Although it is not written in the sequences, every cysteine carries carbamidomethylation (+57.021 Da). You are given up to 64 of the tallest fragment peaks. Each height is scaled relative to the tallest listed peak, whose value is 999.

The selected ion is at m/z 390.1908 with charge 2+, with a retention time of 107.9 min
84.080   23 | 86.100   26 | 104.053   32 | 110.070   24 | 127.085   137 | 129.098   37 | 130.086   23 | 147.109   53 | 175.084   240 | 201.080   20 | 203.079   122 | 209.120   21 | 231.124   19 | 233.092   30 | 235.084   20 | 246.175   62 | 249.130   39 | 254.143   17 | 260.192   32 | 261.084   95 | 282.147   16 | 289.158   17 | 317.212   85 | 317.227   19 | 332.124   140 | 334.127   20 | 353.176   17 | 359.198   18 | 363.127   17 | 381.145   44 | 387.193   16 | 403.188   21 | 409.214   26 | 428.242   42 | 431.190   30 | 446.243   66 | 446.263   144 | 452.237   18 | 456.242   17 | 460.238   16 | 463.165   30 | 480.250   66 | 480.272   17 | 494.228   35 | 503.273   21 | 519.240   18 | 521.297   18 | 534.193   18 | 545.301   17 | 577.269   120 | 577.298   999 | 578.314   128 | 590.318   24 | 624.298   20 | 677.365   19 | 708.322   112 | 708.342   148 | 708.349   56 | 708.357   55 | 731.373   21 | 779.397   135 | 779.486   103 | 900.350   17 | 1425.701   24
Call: AMMEAVK - 85%
Chemical formula: C32H58N8O10S2 | Bonds covered: 4 of 6 | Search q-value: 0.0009 | Neutral mass: 778.367 Da
Peak identities: 446.263 -> y4, 577.298 -> y5, 289.158 -> y5 2+, 708.342 -> y6, 334.127 -> b3, 463.165 -> b4, 130.086 -> y1-NH3, 428.242 -> y4-H2O, 84.080 -> imm K-NH3, 104.053 -> imm M

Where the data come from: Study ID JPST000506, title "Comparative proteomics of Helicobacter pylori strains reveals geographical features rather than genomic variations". Experimental condition: organism: Helicobacter pylori. Digestion enzyme: trypsin.